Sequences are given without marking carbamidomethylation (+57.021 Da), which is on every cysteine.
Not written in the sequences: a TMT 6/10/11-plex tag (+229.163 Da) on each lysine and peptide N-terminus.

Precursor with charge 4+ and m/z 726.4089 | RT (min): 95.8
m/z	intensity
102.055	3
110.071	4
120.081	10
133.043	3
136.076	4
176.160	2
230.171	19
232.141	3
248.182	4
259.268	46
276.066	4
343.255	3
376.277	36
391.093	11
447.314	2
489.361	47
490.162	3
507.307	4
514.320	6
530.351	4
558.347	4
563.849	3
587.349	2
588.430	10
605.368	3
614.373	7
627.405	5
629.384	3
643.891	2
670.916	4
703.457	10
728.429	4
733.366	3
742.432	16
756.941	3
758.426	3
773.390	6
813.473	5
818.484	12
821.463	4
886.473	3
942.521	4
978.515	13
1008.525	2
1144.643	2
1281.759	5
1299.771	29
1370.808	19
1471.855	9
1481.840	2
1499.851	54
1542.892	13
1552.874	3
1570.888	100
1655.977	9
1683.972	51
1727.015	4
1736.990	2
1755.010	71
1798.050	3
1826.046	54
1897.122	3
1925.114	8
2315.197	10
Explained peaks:
- y1, 376.277
- y2, 489.361
- y3, 588.430
- y4, 703.457
- y5, 818.484
- y6, 978.515
- b1, 343.255
- b3, 514.320
- b4, 627.405
- b5, 742.432
- b6, 813.473
- b7, 942.521
- b8, 1299.771
- b9, 1370.808
- b10, 1499.851
- b11, 1570.888
- b12, 1683.972
- b13, 1755.010
- b14, 1826.046
- b15, 1925.114
- b18, 2315.197
- b8-H2O, 1281.759
- b10-H2O, 1481.840
- b11-H2O, 1552.874
- b13-H2O, 1736.990
- a10, 1471.855
- a11, 1542.892
- a12, 1655.977
- a13, 1727.015
- a14, 1798.050
- a15, 1897.122
- internal CD, 276.066
- internal CDD, 391.093
- internal VCDD, 490.162
- internal AEK, 558.347
- internal AEKA, 629.384
- imm. E, 102.055
- imm. C(cam), 133.043
- tag ion, 230.171
Candidate sequences:
1) LGNLDAEKAEAIAAVCDDVLK - 99%
Modified residues: only the fixed ones; Formula: C118[13C]12H219N28[15N]3O40S; Calculated monoisotopic mass: 2901.6090 Da; Precursor error: -0.9 ppm; Matched intensity: 83%; Bonds covered: 19 of 20; Protein: Fumarate hydratase class II (fumC, P07343); Protein positions: 61-81; Species: Bacillus subtilis; Stretches of unproven order: G2-N3

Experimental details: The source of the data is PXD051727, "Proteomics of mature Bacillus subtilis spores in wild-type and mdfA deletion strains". Sample source (organism): Bacillus subtilis PY79. Conditions of this sample: strain: PY79; material: mature spores; extract: high pH reversed-phase peptide fraction; fraction: 4. Proteins were digested with trypsin. Note that the instrument was Orbitrap Fusion.